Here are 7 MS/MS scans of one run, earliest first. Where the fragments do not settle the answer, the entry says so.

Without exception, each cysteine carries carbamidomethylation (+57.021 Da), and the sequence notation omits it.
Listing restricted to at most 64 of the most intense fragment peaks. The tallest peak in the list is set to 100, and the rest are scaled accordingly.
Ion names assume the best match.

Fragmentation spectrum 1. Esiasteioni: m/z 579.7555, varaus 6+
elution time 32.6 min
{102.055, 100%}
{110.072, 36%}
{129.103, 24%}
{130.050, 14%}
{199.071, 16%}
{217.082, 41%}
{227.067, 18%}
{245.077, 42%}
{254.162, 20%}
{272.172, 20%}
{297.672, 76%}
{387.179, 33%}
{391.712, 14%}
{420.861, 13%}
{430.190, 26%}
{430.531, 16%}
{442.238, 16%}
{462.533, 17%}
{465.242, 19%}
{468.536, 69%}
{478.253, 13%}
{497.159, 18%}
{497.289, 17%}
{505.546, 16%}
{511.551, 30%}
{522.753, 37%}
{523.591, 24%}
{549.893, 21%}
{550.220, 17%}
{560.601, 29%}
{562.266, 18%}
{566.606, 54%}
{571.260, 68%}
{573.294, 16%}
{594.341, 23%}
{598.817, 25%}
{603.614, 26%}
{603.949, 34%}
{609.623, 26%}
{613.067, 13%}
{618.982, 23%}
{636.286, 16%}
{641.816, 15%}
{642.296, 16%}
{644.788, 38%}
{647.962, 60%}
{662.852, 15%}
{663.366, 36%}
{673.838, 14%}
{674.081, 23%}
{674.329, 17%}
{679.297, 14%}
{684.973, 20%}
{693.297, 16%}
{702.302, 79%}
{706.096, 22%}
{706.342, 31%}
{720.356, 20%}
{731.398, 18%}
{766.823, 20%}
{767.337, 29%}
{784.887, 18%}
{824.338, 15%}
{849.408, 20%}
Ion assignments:
  272.172 y(2) +RP
  497.289 y(4) +PQ
  594.341 y(5) +P
  297.672 y(5)^2
  731.398 y(6) +H
  598.817 y(10)^2
  662.852 y(11)^2 +Q
  442.238 y(11)^3
  720.356 y(12)^2 +D
  784.887 y(13)^2 +E
  523.591 y(13)^3
  849.408 y(14)^2 +E
  566.606 y(14)^3
  609.623 y(15)^3 +E
  647.962 y(16)^3 +D
  254.162 b(2) +RP
  478.253 b(4) +SH
  663.366 b(6) +GK
  465.242 b(8)^2 +HE
  522.753 b(9)^2 +D
  387.179 b(10)^3 +D
  644.788 b(11)^2 +E
  430.190 b(11)^3
  702.302 b(12)^2 +D
  468.536 b(12)^3
  766.823 b(13)^2 +E
  511.551 b(13)^3
  824.338 b(14)^2 +D
  549.893 b(14)^3
  391.712 b(7)-H2O^2
  571.260 b(10)-H2O^2
  693.297 b(12)-H2O^2
  217.082 ED-CO internal
  227.067 ED-H2O internal
  245.077 ED internal
  102.055 imm(E)
  110.072 imm(H)
What it could be:
1. RPSHGKHEDDEDEDEEEDQPRPDHPPQRP (prob. 99%)
Formula: C141H209N47O57
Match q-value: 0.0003

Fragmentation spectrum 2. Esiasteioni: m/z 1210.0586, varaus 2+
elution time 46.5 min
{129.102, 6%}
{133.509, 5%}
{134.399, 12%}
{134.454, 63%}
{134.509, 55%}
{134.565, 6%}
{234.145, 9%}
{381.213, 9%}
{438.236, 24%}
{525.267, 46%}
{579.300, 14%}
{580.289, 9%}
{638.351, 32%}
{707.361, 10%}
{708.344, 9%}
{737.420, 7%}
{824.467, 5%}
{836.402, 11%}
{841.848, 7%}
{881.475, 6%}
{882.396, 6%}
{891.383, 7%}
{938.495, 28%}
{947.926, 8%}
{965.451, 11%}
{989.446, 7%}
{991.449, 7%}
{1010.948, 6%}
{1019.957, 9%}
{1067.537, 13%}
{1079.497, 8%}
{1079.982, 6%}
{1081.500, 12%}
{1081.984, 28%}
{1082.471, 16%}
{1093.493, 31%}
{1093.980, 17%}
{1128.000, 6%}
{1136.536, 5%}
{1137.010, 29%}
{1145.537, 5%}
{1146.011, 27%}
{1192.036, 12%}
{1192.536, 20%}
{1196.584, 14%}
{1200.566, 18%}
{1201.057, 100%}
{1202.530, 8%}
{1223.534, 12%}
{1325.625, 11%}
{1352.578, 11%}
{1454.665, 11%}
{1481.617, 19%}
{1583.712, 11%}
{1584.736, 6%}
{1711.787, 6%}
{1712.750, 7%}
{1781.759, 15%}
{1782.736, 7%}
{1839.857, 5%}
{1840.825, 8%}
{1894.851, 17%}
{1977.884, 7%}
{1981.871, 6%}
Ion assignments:
  234.145 y(2) +SK
  381.213 y(3) +F
  438.236 y(4) +G
  525.267 y(5) +S
  638.351 y(6) +L
  737.420 y(7) +V
  881.475 y(9) +GS
  938.495 y(10) +G
  1067.537 y(11) +E
  1196.584 y(12) +E
  1325.625 y(13) +E
  1454.665 y(14) +E
  1583.712 y(15) +E
  1712.750 y(16) +Q(deam)
  1840.825 y(17) +Q
  1977.884 y(18) +H
  989.446 y(18)^2
  1081.984 y(20)^2 +GQ
  1146.011 y(21)^2 +Q
  579.300 b(5)
  707.361 b(6) +Q
  836.402 b(7) +Q(deam)
  965.451 b(8) +E
  1223.534 b(10) +EE
  1352.578 b(11) +E
  1481.617 b(12) +E
  841.848 b(15)^2 +GGS
  1781.759 b(16) +V
  891.383 b(16)^2
  1894.851 b(17) +L
  947.926 b(17)^2
  1981.871 b(18) +S
  991.449 b(18)^2
  1019.957 b(19)^2 +G
  1093.493 b(20)^2 +F
  1137.010 b(21)^2 +S
  129.102 y(1)-H2O
  1010.948 b(19)-H2O^2
  1128.000 b(21)-H2O^2
  1201.057 prec-H2O^2
What it could be:
1. KQGQHQQ(deam)EEEEEGGSVLSGFSK (prob. 70%)
2. KQGQHQ(deam)QEEEEEGGSVLSGFSK (prob. 30%)
The site of the modification is ambiguous.

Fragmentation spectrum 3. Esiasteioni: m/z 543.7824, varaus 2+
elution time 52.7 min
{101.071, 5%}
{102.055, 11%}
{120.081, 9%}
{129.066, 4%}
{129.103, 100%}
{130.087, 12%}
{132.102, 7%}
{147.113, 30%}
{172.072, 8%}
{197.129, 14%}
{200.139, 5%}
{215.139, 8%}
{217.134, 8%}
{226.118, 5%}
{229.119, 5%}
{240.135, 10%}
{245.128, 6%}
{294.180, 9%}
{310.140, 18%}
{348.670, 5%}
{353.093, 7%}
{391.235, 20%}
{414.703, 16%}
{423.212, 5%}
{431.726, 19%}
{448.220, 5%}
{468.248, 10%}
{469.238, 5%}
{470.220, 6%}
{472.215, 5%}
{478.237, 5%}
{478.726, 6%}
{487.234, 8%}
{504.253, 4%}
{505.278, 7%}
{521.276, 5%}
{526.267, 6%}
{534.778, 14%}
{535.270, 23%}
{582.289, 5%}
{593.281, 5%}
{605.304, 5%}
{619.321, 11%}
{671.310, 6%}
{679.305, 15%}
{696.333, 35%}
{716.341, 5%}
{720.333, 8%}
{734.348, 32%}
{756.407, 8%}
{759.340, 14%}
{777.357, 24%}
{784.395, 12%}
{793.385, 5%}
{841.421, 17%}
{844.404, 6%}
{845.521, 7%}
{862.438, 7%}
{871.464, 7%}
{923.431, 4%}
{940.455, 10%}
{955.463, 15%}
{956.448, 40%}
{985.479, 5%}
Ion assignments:
  132.102 y(1) +L
  871.464 y(8)
  487.234 b(4)
  671.310 b(6) +PS
  784.395 b(7) +I
  841.421 b(8) +G
  955.463 b(9) +N
  478.237 b(9)^2
  229.119 y(2)-NH3
  756.407 a(7)
  534.778 prec-H2O^2
  535.270 prec-NH3^2
What it could be:
1. TNDRPSIGNL (prob. 80%)
2. something else (prob. 20%)

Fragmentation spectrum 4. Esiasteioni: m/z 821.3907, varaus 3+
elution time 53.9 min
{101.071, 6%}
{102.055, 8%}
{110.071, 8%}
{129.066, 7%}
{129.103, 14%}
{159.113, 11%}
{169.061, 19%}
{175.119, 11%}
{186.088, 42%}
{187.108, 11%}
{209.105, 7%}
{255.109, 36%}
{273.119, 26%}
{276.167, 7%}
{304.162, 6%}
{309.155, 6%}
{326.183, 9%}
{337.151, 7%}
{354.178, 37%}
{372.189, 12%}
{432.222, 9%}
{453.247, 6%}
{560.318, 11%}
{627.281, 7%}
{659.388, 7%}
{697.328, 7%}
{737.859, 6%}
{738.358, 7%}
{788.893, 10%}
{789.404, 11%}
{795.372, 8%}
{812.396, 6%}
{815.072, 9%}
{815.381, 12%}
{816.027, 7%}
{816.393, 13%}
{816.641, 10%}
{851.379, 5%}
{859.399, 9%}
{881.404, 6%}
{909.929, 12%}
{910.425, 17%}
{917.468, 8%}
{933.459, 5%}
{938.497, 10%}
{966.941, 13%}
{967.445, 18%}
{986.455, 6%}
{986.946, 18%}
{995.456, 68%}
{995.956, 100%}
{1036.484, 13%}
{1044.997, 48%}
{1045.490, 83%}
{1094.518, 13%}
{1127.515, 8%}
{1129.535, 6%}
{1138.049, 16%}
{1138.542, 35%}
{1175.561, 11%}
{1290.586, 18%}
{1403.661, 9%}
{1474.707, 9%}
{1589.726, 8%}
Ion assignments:
  175.119 y(1) +R
  304.162 y(2) +E
  432.222 y(3) +Q
  560.318 y(4) +K
  659.388 y(5) +V
  917.468 y(7) +EE
  1175.561 y(9) +EE
  1290.586 y(10) +D
  1403.661 y(11) +L
  1474.707 y(12) +A
  737.859 y(12)^2
  1589.726 y(13) +D
  795.372 y(13)^2
  859.399 y(14)^2 +Q
  909.929 y(15)^2 +T
  966.941 y(16)^2 +N
  995.456 y(17)^2 +G
  1044.997 y(18)^2 +V
  1094.518 y(19)^2 +V
  1138.049 y(20)^2 +S
  186.088 b(2) +GQ
  273.119 b(3) +S
  372.189 b(4) +V
  986.455 b(10)
  986.946 y(17)-NH3^2
  1036.484 y(18)-NH3^2
  1129.535 y(20)-NH3^2
  169.061 b(2)-NH3
  255.109 b(3)-H2O
  354.178 b(4)-H2O
  453.247 b(5)-H2O
  159.113 SV-CO internal
  187.108 SV internal
  101.071 imm(Q)
  102.055 imm(E)
  738.358 y(12)^2 isotope
  910.425 y(15)^2 isotope
  967.445 y(16)^2 isotope
  995.956 y(17)^2 isotope
  1045.490 y(18)^2 isotope
  1138.542 y(20)^2 isotope
What it could be:
1. GQSVVGNTQDALDEEEEVKQER with an M+2 precursor (prob. 99%)
Formula: C99H162N30O43
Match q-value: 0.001

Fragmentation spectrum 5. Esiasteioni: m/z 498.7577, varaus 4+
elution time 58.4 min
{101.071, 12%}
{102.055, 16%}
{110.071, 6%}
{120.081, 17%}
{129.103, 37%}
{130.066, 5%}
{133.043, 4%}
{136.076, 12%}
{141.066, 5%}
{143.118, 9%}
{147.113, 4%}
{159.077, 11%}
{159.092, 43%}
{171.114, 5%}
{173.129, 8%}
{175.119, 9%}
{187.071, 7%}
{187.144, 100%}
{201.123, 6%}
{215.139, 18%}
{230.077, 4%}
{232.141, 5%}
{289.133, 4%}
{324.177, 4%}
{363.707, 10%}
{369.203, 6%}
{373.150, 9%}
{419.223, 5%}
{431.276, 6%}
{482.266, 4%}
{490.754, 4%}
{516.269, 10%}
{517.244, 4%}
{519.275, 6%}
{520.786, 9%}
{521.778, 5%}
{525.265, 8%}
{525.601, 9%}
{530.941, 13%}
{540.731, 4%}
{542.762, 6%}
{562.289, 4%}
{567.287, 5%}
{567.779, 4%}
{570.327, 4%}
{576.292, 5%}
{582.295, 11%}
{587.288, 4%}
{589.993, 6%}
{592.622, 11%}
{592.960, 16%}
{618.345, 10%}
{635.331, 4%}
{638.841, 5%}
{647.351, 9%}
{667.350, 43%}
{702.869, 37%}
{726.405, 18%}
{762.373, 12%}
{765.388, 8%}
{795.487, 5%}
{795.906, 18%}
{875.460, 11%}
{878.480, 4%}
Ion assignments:
  175.119 y(1) +R
  431.276 y(4) +GKA
  647.351 y(6) +SE
  324.177 y(6)^2
  762.373 y(7) +D
  875.460 y(8) +I
  582.295 y(10)^2 +CK
  638.841 y(11)^2 +L
  667.350 y(12)^2 +G
  702.869 y(13)^2 +A
  795.906 y(14)^2 +W
  530.941 y(14)^3
  592.960 y(16)^3 +GE
  215.139 b(2) +TL
  587.288 b(5) +GEW
  187.144 a(2)
  143.118 LG-CO internal
  159.077 GE-CO internal
  171.114 LG internal
  187.071 GE internal
  289.133 CK internal
  373.150 GEW internal
  517.244 CKID internal
  102.055 imm(E)
  133.043 imm(C(cam))
  159.092 imm(W)
What it could be:
1. TLGEWAGLCKIDSEGKAR with an M+1 precursor (prob. 99%)
Formula: C85H139N25O28S
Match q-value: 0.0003

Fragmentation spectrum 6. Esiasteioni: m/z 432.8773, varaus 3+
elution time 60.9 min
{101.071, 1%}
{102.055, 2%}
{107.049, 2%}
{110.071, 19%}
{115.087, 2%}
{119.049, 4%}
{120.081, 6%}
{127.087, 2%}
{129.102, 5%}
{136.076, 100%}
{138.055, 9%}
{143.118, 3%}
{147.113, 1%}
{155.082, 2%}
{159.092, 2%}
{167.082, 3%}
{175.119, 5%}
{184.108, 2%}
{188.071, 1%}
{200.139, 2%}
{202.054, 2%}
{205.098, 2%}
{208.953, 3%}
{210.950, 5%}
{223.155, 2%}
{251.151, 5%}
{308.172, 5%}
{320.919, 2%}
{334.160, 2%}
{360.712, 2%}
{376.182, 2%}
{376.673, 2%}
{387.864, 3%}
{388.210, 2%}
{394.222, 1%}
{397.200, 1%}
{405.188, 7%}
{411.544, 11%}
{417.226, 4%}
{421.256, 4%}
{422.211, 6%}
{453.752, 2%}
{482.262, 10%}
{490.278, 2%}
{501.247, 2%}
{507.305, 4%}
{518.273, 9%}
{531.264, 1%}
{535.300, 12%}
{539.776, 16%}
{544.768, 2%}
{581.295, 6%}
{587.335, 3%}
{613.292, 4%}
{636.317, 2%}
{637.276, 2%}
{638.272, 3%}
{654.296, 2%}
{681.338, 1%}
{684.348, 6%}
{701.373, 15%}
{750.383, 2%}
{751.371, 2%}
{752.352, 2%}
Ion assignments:
  175.119 y(1) +R
  360.712 y(5)^2
  453.752 y(6)^2 +W
  482.262 y(7)^2 +G
  539.776 y(8)^2 +D
  613.292 y(9)^2 +M(ox)
  531.264 y(8)-NH3^2
  581.295 y(9)-CH4SO^2
  155.082 b(2)-CH4SO
  411.544 prec-CH4SO^3
  102.055 imm(E)
  120.081 imm(F)
  159.092 imm(W)
What it could be:
1. AM(ox)DGWFRLER (prob. 90%)
Formula: C57H85N17O16S
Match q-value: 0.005

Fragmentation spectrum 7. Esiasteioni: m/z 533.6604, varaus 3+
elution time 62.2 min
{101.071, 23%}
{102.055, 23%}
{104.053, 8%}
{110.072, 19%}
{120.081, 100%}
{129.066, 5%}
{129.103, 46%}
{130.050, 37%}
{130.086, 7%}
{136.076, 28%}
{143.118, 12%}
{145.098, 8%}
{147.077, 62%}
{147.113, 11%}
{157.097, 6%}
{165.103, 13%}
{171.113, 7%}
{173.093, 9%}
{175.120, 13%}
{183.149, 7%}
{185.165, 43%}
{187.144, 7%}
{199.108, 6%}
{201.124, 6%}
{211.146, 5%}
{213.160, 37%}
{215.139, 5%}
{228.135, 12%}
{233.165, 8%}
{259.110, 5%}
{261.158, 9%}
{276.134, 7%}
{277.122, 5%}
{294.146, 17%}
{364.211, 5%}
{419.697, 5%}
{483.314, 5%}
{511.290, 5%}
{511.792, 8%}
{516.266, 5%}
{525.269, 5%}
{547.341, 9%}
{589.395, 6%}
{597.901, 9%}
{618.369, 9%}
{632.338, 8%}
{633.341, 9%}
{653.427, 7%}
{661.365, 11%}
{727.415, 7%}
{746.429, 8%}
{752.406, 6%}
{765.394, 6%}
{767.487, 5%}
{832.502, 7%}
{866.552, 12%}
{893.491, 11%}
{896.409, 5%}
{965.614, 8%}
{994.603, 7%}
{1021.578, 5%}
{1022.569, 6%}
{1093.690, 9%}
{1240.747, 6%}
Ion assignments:
  147.077 y(1) +Q
  294.146 y(2) +F
  213.160 b(2) +LV
  866.552 b(8)
  589.395 b(11)^2 +LVV
  653.427 b(12)^2 +Q
  129.066 y(1)-H2O
  130.050 y(1)-NH3
  276.134 y(2)-H2O
  277.122 y(2)-NH3
  185.165 a(2)
  101.071 imm(Q)
  120.081 imm(F)
What it could be:
1. LVVSKNKPLVVQFQ (prob. 75%)
2. something else (prob. 25%)

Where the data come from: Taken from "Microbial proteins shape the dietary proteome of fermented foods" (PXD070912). Conditions of this sample: material: tempeh; extract: SDS lysate, S-Trap tryptic peptides. The digesting enzyme was trypsin. Precursors were fragmented using HCD; instrument: Orbitrap Exploris 480.